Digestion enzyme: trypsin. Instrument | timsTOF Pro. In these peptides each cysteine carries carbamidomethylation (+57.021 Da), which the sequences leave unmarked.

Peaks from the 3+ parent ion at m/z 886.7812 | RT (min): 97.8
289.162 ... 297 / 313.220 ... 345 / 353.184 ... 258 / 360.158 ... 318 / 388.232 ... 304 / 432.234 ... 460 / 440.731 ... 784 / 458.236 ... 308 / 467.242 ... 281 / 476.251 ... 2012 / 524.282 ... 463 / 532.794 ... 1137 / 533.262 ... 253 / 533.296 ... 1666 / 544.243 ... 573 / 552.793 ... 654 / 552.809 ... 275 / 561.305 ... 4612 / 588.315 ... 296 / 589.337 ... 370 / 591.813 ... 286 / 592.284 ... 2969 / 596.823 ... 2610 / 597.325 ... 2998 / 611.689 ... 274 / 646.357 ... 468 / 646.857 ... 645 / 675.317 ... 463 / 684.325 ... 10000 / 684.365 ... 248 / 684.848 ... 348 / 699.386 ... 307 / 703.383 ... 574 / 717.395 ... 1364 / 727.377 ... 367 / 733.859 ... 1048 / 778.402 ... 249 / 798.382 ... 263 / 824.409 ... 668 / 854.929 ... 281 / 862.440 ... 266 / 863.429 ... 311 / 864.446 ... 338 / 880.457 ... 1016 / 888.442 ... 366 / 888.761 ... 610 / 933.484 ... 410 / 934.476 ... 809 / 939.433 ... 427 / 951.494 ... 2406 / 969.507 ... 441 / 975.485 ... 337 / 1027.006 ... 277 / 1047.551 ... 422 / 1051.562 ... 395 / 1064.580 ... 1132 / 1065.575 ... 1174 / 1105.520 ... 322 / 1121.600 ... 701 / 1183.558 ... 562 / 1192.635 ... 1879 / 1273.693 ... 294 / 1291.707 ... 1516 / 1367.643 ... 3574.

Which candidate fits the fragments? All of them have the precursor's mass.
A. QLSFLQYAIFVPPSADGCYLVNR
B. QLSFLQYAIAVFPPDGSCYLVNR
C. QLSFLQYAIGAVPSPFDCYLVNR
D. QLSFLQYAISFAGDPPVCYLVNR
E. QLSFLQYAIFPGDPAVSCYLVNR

C, i.e. QLSFLQYAIGAVPSPFDCYLVNR.

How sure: 99%
Peak annotations: 289.16: y2 | 388.23: y3 | 824.41: y6 | 939.43: y7 | 1183.56: y9 | 592.28: y9^2 | 1367.64: y11 | 684.33: y11^2 | 733.86: y12^2 | 476.25: b4 | 589.34: b5 | 717.40: b6 | 880.46: b7 | 951.49: b8 | 1064.58: b9 | 1121.60: b10 | 1192.64: b11 | 1291.71: b12 | 675.32: y11-H2O^2 | 1027.01: y18-NH3^2 | 458.24: b4-H2O | 699.39: b6-H2O | 862.44: b7-H2O | 863.43: b7-NH3 | 933.48: b8-H2O | 934.48: b8-NH3 | 1047.55: b9-NH3 | 1273.69: b12-H2O | 360.16: internal PFD | 544.24: internal PSPFD | 1065.58: b9+i